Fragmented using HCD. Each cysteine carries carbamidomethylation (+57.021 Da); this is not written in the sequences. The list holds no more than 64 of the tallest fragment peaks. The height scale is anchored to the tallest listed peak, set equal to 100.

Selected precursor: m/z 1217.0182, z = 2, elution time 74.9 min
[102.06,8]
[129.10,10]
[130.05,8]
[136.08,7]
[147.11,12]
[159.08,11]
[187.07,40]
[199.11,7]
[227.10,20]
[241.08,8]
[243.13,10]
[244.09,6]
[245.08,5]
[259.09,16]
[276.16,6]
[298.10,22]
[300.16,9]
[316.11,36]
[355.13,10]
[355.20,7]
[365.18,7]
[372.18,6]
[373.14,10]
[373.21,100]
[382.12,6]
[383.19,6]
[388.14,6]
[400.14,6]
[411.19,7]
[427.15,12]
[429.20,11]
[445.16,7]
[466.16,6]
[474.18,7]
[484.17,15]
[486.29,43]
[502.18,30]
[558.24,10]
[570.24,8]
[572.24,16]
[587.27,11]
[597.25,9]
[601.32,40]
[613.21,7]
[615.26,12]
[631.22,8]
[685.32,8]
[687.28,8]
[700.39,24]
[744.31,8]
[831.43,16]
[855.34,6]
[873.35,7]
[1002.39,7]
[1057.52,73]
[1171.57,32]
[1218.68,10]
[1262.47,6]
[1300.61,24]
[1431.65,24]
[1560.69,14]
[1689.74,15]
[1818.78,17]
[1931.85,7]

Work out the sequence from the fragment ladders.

The precursor ion at m/z 1217.0182 carries charge 2+, so its neutral mass is 2432.022 Da.

The y series is read from the C-terminus and starts from water plus a proton (19.018):
y1 147.11: +128.09 = K
y2 276.16: +129.05 = E
y3 373.21: +97.05 = P
y4 486.29: +113.08 = L/I
y5 601.32: +115.03 = D
y6 700.39: +99.07 = V
y7 831.43: +131.04 = M
y9 1057.52: +226.09 = a gap that fits E + P (order open)
y10 1171.57: +114.05 = N
y11 1300.61: +129.04 = E
y12 1431.65: +131.04 = M
y13 1560.69: +129.04 = E
y14 1689.74: +129.05 = E
y15 1818.78: +129.04 = E
y16 1931.85: +113.07 = L/I
From the last y ion to the intact peptide (MH+): 501.18 = a gap, left open

We read the b series from the N-terminus, starting from a proton (1.007):
b(n) 187.07: +186.06 = a gap that fits W, or A + D, or E + G (order open)
b(n) 316.11: +129.04 = E
b(n) 373.14: +57.03 = G
b(n) 502.18: +129.04 = E
b(n) 615.26: +113.08 = L/I
b(n) 744.31: +129.05 = E
b(n) 873.35: +129.04 = E
b(n) 1002.39: +129.04 = E
b(n) 1262.47: +260.08 = a gap that fits E + M (order open)

Sequence with mass gaps: <gap 186.06>EGELEEEMEN<gap 226.09>MVDLPEK. Mass does not tell L from I, so L stands for either.

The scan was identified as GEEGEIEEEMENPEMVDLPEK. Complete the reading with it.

186.06 = GE (calculated 186.064)
226.09 = PE (calculated 226.095)
The whole peptide comes to 2432.025 Da, against 2432.022 measured.

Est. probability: 0.99
Assignments: 147.11 y(1); 276.16 y(2); 373.21 y(3); 486.29 y(4); 601.32 y(5); 700.39 y(6); 831.43 y(7); 1057.52 y(9); 1171.57 y(10); 1300.61 y(11); 1431.65 y(12); 1560.69 y(13); 1689.74 y(14); 1818.78 y(15); 1931.85 y(16); 187.07 b(2); 316.11 b(3); 373.14 b(4); 502.18 b(5); 615.26 b(6); 744.31 b(7); 873.35 b(8); 1002.39 b(9); 1262.47 b(11); 129.10 y(1)-18; 355.20 y(3)-18; 298.10 b(3)-18; 355.13 b(4)-18; 484.17 b(5)-18; 597.25 b(6)-18; 855.34 b(8)-18; 159.08 a(2); 474.18 a(5); 587.27 a(6); 199.11 int(PE-28); 227.10 int(PE); 241.08 int(EE-18); 243.13 int(EI); 244.09 int(EN); 259.09 int(EE); 300.16 int(GEI); 372.18 int(EIE); 388.14 int(EEE); 429.20 int(EGEI); 445.16 int(EEGE); 572.24 int(PEMVD); 685.32 int(PEMVDL); 102.06 Imm-E